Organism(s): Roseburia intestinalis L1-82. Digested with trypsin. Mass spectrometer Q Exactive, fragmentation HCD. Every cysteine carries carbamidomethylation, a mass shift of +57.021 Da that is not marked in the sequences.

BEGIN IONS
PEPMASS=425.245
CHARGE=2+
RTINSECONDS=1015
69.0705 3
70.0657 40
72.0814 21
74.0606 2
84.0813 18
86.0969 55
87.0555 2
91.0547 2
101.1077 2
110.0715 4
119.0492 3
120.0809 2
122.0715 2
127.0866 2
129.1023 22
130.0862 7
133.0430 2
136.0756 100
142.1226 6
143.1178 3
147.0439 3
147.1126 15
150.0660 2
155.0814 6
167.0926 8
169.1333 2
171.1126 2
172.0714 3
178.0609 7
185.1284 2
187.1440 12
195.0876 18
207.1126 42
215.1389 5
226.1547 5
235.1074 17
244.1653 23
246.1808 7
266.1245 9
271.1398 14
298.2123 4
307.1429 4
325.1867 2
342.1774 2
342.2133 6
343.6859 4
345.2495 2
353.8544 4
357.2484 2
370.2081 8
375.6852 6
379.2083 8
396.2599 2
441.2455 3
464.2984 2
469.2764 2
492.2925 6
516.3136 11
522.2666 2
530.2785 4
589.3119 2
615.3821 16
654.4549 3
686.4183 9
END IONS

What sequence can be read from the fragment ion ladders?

Given a precursor m/z of 425.245 and a charge of 2+, the neutral mass equals 848.475 Da.

y-ion ladder, read starting at the C-terminus, from H2O plus a proton (19.018):
y1 147.1126: +128.0948 = K
y2 246.1808: +99.0682 = V
y3 345.2495: +99.0687 = V
y5 516.3136: +171.0641 = tentatively G + N, order unknown
y6 615.3821: +99.0685 = V
y7 686.4183: +71.0362 = A
The last y ion falls 163.06 short of MH+, which corresponds to Y

Partial sequence: YAV(171.0641 Da)VVK.

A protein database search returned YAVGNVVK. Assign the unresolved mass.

GN accounts for the 171.0641 gap (calc. 171.064).
Whole peptide: calculated 848.476 Da, measured 848.475.

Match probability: 0.99
Assigned peaks:
72.0814  imm(V)
84.0813  imm(K-NH3)
87.0555  imm(N)
101.1077  imm(K)
129.1023  y1-H2O
130.0862  y1-NH3
136.0756  imm(Y)
143.1178  internal AV-CO
147.1126  y1
171.1126  internal AV
172.0714  internal GN
207.1126  a2
235.1074  b2
246.1808  y2
271.1398  internal VGN
342.1774  internal AVGN
345.2495  y3
370.2081  internal VGNV
516.3136  y5
615.3821  y6
686.4183  y7
Probable co-eluting peptide: GHALILPK/2 at m/z 424.77, with b2 195.0876, y2 244.1653, b3 266.1245, y3 357.2484, b4 379.2083, b5 492.2925, y6 654.4549